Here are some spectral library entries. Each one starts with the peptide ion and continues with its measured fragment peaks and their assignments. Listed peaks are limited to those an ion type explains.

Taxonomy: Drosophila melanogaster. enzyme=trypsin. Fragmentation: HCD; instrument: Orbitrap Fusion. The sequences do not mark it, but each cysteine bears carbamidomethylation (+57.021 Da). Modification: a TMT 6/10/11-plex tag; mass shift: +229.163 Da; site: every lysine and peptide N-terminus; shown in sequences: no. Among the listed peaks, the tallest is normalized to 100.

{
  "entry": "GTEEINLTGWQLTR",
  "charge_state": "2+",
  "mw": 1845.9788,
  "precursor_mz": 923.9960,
  "mass": [158.092, 159.092, 175.119, 230.170, 287.192, 388.241, 517.281, 646.324, 759.408, 873.449, 974.538, 986.536, 1088.579, 1201.669],
  "intensity": [18, 31, 39, 100, 13, 14, 17, 45, 24, 25, 14, 20, 12, 20],
  "annotation": ["y1-NH3", "Imm-W", "y1", "cleaved tag", "b1", "b2", "b3", "b4", "b5", "b6", "y8", "b7", "y9", "y10"]
}
Reliability: 0.99

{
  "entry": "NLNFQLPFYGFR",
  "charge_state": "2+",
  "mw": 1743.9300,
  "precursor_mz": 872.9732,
  "mass": [112.087, 120.081, 136.076, 158.092, 175.119, 217.133, 228.134, 230.170, 245.128, 276.134, 316.218, 344.213, 362.182, 379.209, 429.302, 457.298, 465.214, 525.245, 542.272, 571.341, 690.415, 718.406, 769.367, 786.393, 818.474, 846.467, 864.461, 882.451, 899.479, 931.555, 942.522, 959.551, 1027.537, 1174.604, 1288.646, 1401.726],
  "intensity": [11, 67, 21, 16, 52, 30, 25, 70, 28, 13, 20, 86, 13, 13, 36, 28, 16, 19, 12, 75, 23, 39, 21, 60, 18, 100, 24, 11, 21, 17, 12, 49, 18, 26, 42, 32],
  "annotation": ["Imm-R-NH3", "Imm-F", "Imm-Y", "y1-NH3", "y1", "internal PF-CO", "internal LN", "cleaved tag", "internal PF", "internal FQ", "a1", "b1", "y3-NH3", "y3", "a2", "b2", "internal PFYG", "y4-NH3", "y4", "b3", "a4", "b4", "y6-NH3", "y6", "a5", "b5", "precursor-NH3²⁺", "y7-NH3", "y7", "a6", "b6-NH3", "b6", "y8", "y9", "y10", "y11"]
}
Reliability: 0.99